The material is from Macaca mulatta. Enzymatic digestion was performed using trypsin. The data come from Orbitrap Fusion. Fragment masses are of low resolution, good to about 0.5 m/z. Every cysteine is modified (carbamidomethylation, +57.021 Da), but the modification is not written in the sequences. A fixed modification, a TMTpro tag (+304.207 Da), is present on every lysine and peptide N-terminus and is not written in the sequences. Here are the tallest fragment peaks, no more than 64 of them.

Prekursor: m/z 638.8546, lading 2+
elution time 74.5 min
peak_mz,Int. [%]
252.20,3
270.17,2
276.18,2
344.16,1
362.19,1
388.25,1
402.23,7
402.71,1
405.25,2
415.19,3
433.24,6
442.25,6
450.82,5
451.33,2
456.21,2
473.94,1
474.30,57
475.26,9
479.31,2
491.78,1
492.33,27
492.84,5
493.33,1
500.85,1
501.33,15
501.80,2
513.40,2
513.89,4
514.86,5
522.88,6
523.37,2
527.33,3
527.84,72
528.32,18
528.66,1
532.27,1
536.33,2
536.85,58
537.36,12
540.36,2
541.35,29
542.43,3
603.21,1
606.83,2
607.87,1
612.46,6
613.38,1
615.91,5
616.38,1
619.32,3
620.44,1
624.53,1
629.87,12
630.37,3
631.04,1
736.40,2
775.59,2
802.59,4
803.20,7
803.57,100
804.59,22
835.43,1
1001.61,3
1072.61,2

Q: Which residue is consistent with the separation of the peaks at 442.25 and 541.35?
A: The gap comes to 99.10. The residue that fits is valine (V), residue mass 99.07.

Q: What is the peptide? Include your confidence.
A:
  HVVYPTAW (prob. 99%)

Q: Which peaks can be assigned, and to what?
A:
b4: 803.57
b7-H2O++: 527.84
b7++: 536.85
y4: 474.30
b2: 541.35
b6-H2O++: 492.33
b4 isotope: 804.59
b6++: 501.33
precursor-H2O++: 629.87
y4 isotope: 475.26
a3: 612.46
b1: 442.25
y5-H2O: 619.32
b6: 1001.61
b2 isotope: 542.43
y6: 736.40
y4-H2O: 456.21
b2-H2O: 523.37
y5-H2O isotope: 620.44

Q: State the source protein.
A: Biotinidase (BTD, A0A1D5Q9Y5), residues 295 to 302; number of other genes with the same peptide: 1.

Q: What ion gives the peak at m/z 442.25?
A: m/z 442.25 corresponds to b1, i.e. the first residue (H), charge 1+.

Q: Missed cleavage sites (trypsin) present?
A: None were missed.

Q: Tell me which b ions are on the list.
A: b1, b2, b4, b6 and b7.